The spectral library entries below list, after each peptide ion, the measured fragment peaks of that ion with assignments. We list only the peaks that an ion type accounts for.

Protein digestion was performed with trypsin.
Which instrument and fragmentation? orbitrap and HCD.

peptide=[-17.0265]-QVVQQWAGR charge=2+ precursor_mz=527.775
617.314 [999][y5] 489.257 [973][y4] 303.177 [846][y3]
745.368 [679][y6] 232.140 [568][y2] 175.119 [533][y1]
101.071 [270][Imm-Q] 183.113 [208][a2] 600.283 [206][y5-NH3]
728.346 [179][y6-NH3]
Confidence: secure

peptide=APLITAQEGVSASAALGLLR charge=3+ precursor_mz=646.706
458.307 [999][y4] 642.427 [781][y6] 800.496 [654][y8]
571.390 [620][y5] 228.097 [416][int(SAS-H2O)] 958.568 [409][y10]
713.468 [384][y7] 175.118 [344][y1] 881.471 [297][b9]
131.081 [291][int(SA-CO)] 159.076 [250][int(SA)] 282.181 [243][b3]
169.097 [222][b2] 980.536 [204][b10] 395.263 [169][b4]
211.144 [143][int(PL)] 496.310 [136][b5] 102.055 [129][Imm-E]
401.283 [123][y3] 271.175 [122][y2-NH3] 695.400 [121][b7]
367.268 [119][a4] 824.445 [112][b8] 230.112 [108][int(ASA)]
324.228 [63][int(PLI)] 1050.540 [55][b11-NH3] 940.551 [53][y10-H2O]
101.071 [49][Imm-Q] 567.346 [48][b6] 425.275 [46][int(PLIT)]
301.147 [45][int(TAQ)] 391.751 [44][y8-H2O^2] 246.108 [43][int(SAS)]
288.202 [43][y2] 200.103 [41][int(AQ)] 183.149 [36][int(PL-CO)]
141.065 [34][int(SA-H2O)]
Confidence: secure

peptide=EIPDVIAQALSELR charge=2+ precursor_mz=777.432
887.498 [999][y8] 312.153 [741][int(PDV)] 1000.573 [717][y9]
816.448 [563][y7] 1311.719 [555][y12] 688.396 [380][y6]
656.368 [377][y12^2] 215.139 [371][a2] 425.238 [188][int(IPDV)]
617.363 [172][y5] 288.204 [144][y2] 1214.659 [135][y11]
1099.648 [131][y10] 504.272 [116][y4]
Confidence: secure

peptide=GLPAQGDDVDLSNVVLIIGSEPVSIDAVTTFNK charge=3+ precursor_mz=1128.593
1291.688 [999][y12] 610.317 [448][y5] 1564.785 [361][y15]
1095.570 [238][y10] 297.155 [225][y5-NH3^2] 1282.598 [217][b13]
1381.678 [204][b14] 169.133 [191][int(PV-CO)] 1677.840 [189][y16]
780.422 [176][y7] 509.272 [174][y4] 197.128 [172][int(PV)]
646.344 [170][y12^2] 895.452 [163][y8] 199.180 [160][int(LI-CO)]
1081.502 [155][b11] 1481.699 [148][b15 iso1] 1480.708 [140][b15]
583.303 [139][int(PVSIDA)] 266.149 [127][int(PVS-H2O)] 171.113 [123][b2]
284.162 [118][int(PVS)] 512.270 [115][int(PVSID)] 261.156 [112][y2]
227.176 [112][int(LI)] 1008.527 [111][y9] 853.398 [107][b9]
1507.748 [105][y14] 408.223 [96][y3] 1420.724 [79][y13]
268.166 [66][b3] 339.202 [65][b4] 147.113 [63][y1]
467.260 [61][b5] 213.160 [59][int(VL)]
Confidence: secure

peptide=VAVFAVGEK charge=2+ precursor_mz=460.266
650.351 [999][y6] 171.113 [991][b2] 143.118 [966][a2]
749.418 [918][y7] 820.456 [639][y8] 503.282 [517][y5]
333.177 [417][y3] 432.245 [326][y4] 219.149 [166][int(VF-CO)]
318.181 [159][int(AVF)] 120.081 [144][Imm-F] 270.181 [112][b3]
247.144 [110][int(VF)] 147.113 [107][y1] 129.102 [90][y1-H2O]
219.113 [65][int(FA)] 375.205 [53][int(FAVG)] 276.156 [46][y2]
286.142 [36][int(VGE)] 357.178 [33][int(AVGE)] 488.288 [28][b5]
130.086 [26][y1-NH3] 228.133 [25][int(AVG)] 315.168 [21][y3-H2O]
325.680 [20][y6^2] 417.247 [20][b4] 258.145 [19][y2-H2O]
414.233 [17][y4-H2O] 632.337 [16][y6-H2O] 191.119 [16][int(FA-CO)]
187.072 [16][int(GE)]
Confidence: secure